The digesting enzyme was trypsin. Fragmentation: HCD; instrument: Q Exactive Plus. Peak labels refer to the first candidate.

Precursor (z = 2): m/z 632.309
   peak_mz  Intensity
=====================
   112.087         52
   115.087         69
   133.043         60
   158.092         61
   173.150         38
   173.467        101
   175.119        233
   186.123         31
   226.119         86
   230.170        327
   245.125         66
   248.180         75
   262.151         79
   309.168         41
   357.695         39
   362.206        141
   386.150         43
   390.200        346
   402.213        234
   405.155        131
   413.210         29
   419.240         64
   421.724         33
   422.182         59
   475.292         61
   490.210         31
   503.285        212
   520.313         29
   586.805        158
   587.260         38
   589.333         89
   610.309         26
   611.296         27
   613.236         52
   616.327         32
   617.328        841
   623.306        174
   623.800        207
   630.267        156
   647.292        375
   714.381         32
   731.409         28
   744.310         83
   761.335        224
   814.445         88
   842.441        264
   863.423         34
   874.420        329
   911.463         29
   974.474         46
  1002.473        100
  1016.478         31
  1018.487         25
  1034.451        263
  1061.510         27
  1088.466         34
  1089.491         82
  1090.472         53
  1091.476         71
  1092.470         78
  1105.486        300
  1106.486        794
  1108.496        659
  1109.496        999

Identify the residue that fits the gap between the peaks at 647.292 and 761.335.
The residue matching the gap of 114.043 is asparagine (N), residue mass 114.043.

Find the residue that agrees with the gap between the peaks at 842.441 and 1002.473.
The residue matching the gap of 160.032 is cysteine (C) with carbamidomethylation, residue mass 160.031.

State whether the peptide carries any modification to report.
Yes, the peptide has a TMT 6/10/11-plex tag on the N-terminus, carbamidomethylation on C1 and carbamidomethylation on C6.

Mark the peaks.
- y1+ +R, 175.12
- y2+ +S, 262.15
- y3+ +C[Carbamidomethyl], 422.18
- y5+ +PQ, 647.29
- y6+ +N, 761.34
- y7+ +L, 874.42
- b1+ +[TMT6plex]-C[Carbamidomethyl], 390.20
- b2+ +L, 503.29
- b3+ +N, 617.33
- b4+ +P, 714.38
- b5+ +Q, 842.44
- b6+ +C[Carbamidomethyl], 1002.47
- y1-NH3+, 158.09
- y2-NH3+, 245.13
- y3-NH3+, 405.16
- y5-NH3+, 630.27
- y6-NH3+, 744.31
- a1+, 362.21
- a2+, 475.29
- a3+, 589.33
- a5+, 814.45
- a6+, 974.47
- parent-H2O++, 623.31
- parent-NH3++, 623.80
- internal-PQ, 226.12
- internal-PQC[Carbamidomethyl], 386.15
- Imm-R-NH3, 112.09
- Imm-C(cam), 133.04
- whole tag, 230.17

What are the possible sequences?
[TMT6plex]-C[Carbamidomethyl]LNPQC[Carbamidomethyl]SR (almost certain)

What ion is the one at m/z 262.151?
m/z 262.151 = y2+; the last 2 residues (SR), charge 1+.

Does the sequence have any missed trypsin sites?
None.

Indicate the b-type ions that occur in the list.
b1, b2, b3, b4, b5 and b6.